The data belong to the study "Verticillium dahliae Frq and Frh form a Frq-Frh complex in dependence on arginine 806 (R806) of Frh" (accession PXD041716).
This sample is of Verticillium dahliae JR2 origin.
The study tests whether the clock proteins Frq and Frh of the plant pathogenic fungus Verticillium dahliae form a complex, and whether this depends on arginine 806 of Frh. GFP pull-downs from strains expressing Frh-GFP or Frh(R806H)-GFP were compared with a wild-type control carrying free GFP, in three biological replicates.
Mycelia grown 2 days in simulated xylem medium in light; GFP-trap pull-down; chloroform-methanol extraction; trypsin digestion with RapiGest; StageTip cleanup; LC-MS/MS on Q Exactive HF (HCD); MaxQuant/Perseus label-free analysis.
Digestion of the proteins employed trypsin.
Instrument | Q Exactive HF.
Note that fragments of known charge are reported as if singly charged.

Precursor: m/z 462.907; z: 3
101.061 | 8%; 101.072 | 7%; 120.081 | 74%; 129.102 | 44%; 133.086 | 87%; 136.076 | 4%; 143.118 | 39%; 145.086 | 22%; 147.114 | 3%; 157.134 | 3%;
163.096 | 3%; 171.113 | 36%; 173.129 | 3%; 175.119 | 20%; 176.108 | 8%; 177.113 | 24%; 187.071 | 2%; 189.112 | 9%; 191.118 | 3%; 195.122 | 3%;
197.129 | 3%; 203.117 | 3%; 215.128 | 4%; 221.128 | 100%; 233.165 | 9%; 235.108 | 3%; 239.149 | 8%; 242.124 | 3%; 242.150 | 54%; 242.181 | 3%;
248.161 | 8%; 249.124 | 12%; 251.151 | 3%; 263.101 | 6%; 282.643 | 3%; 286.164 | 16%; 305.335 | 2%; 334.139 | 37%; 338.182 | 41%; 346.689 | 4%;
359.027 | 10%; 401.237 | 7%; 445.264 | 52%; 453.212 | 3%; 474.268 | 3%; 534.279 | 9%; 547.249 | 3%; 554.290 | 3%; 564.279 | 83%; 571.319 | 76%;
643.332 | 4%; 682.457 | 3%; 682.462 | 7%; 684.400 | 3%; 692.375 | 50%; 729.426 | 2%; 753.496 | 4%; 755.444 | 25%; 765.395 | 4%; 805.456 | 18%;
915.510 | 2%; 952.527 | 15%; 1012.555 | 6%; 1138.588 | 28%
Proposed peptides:
  TFADFIKPEYR (prob. 99%)
PTMs: none; Intensity explained: 45%; Cleavages seen: 9 of 10; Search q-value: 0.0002; From protein: Cytochrome c oxidase subunit 4, mitochondrial (BJF96_g7394, A0A2J8BXA2); Organism: Verticillium dahliae; Observed mass: 1385.699 Da; Stretches of unproven order: P8-E9
Annotation: 175.12 y1 +R, 338.18 y2 +Y, 564.28 y4 +PE, 282.64 y4++, 692.38 y5 +K, 346.69 y5++, 805.46 y6 +I, 952.53 y7 +F, 534.28 y8++ +D, 1138.59 y9 +A, 643.33 y10++ +F, 249.12 b2 +TF, 547.25 y4-NH3, 221.13 a2, 187.07 internal AD, 235.11 internal DF-CO, 263.10 internal DF, 334.14 internal FAD, 120.08 immonium F, 136.08 immonium Y